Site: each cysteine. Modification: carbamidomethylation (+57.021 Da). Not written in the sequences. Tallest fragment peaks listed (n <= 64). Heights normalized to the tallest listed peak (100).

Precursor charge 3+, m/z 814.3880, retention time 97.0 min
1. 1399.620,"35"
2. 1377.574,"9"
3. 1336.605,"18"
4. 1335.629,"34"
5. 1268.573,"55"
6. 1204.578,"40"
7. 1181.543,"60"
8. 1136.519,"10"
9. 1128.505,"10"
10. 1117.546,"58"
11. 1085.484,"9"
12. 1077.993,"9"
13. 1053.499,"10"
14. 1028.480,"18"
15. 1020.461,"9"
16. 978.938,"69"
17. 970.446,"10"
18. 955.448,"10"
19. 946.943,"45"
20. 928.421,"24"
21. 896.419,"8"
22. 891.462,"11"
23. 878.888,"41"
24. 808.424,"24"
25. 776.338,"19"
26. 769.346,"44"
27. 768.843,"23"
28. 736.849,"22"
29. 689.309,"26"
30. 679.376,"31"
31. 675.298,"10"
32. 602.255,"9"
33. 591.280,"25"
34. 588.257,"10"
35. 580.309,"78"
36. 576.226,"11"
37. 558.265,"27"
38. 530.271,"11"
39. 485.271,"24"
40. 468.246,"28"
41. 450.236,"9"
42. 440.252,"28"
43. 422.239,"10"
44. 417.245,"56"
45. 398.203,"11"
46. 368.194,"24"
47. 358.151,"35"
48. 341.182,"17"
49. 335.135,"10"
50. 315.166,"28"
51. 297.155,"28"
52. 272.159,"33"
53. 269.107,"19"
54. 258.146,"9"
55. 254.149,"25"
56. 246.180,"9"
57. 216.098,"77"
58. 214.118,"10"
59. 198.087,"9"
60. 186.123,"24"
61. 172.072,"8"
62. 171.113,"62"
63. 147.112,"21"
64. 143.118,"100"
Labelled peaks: y1 +K at 147.112 | y2 +V at 246.180 | y4 +GN at 417.245 | y5 +Y at 580.309 | y6 +V at 679.376 | y7 +E at 808.424 | y8 +M[Oxidation] at 955.448 | y10 +PE at 1181.543 | y10^2 at 591.280 | y11 +S at 1268.573 | y12 +M at 1399.620 | y13^2 +H at 768.843 | y15^2 +GY at 878.888 | y16^2 +V at 928.421 | y17^2 +T at 978.938 | y18^2 +V at 1028.480 | y19^2 +N at 1085.484 | b2 +GL at 171.113 | b3 +T at 272.159 | b5 +NV at 485.271 | y8-CH4SO at 891.462 | y10-CH4SO at 1117.546 | y11-CH4SO at 1204.578 | y12-CH4SO at 1335.629 | y13-CH4SO^2 at 736.849 | y16-CH4SO^2 at 896.419 | y17-CH4SO^2 at 946.943 | y17-NH3^2 at 970.446 | y19-CH4SO^2 at 1053.499 | b3-H2O at 254.149 | b4-H2O at 368.194 | b5-NH3 at 468.246 | a2 at 143.118 | int(GN) at 172.072 | int(NV-CO) at 186.123 | int(TN-H2O) at 198.087 | int(NV) at 214.118 | int(TN) at 216.098 | int(TVG) at 258.146 | int(HM) at 269.107 | int(TNV-H2O) at 297.155 | int(TNV) at 315.166 | int(YGN) at 335.135 | int(GYH) at 358.151
Peptide candidates:
#1 GLTNVTVGYHMSPEM[Oxidation]EVYGNVK, 0.99
Modifications: oxidation on M15; Elemental formula: C106H165N27O35S2; Calculated mass: 2440.1403 Da; Error: +0.8 ppm; Explained intensity: 82%; From protein: Major outer membrane protein (Bd0427, Q6MQN4); Location: 191-212; Organism: Bdellovibrio bacteriovorus; Neutral mass: 2440.142 Da; Order not fixed by the main ion series: G1-L2, G8-Y9, P13-E14, G19-N20

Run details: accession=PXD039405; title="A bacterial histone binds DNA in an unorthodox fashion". Experimental condition: organism: Bdellovibrio bacteriovorus; material: cells; extract: whole cell extract; method: Q Exactive, HCD, 120 min gradient. The sample was digested using trypsin. Precursor fragmentation: HCD.